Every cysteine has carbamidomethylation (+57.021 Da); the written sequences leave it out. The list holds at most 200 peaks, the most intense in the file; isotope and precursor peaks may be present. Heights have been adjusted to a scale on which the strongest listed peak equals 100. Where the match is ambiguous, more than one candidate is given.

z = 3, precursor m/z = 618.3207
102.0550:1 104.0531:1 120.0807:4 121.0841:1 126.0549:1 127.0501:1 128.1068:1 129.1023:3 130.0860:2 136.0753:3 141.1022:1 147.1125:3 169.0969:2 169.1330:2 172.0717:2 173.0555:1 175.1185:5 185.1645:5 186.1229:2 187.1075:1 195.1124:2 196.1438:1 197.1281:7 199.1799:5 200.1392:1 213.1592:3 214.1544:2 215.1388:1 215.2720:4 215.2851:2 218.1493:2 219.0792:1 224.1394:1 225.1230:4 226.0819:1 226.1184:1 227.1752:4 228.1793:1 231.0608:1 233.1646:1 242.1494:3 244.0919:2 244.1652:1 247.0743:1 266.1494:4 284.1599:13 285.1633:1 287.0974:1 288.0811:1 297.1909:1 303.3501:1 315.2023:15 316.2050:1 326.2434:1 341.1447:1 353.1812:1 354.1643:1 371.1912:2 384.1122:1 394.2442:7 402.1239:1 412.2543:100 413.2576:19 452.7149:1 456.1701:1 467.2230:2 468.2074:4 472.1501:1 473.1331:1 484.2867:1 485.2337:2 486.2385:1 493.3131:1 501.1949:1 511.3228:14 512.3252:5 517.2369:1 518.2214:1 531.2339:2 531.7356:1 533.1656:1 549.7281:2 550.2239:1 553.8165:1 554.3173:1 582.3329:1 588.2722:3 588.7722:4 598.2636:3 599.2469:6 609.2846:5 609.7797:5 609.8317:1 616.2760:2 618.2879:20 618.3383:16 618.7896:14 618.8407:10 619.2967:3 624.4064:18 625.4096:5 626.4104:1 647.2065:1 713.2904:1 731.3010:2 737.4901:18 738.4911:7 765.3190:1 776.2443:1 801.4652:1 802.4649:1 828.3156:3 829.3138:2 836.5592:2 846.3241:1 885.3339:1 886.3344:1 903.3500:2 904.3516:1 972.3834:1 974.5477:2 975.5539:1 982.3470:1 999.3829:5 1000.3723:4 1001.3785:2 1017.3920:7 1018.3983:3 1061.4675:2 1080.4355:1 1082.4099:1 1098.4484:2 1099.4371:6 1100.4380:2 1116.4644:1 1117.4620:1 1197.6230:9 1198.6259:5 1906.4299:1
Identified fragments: -
Peptide call: not identified

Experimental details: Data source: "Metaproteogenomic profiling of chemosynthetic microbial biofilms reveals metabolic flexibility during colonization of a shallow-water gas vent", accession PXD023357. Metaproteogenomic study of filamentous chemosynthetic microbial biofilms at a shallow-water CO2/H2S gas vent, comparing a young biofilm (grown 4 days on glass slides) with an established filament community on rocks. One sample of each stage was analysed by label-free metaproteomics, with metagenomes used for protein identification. Recorded for this sample: organism: microbial mat metagenome (Epsilon- and Gammaproteobacteria); material: filamentous microbial biofilm; setting: shallow-water marine gas vent, about 3 m depth; extract: total protein, Laemmli buffer and urea, in-gel trypsin digest; method: label-free nanoLC-MS/MS, C18, Q Exactive HF, data-dependent acquisition. enzyme=trypsin.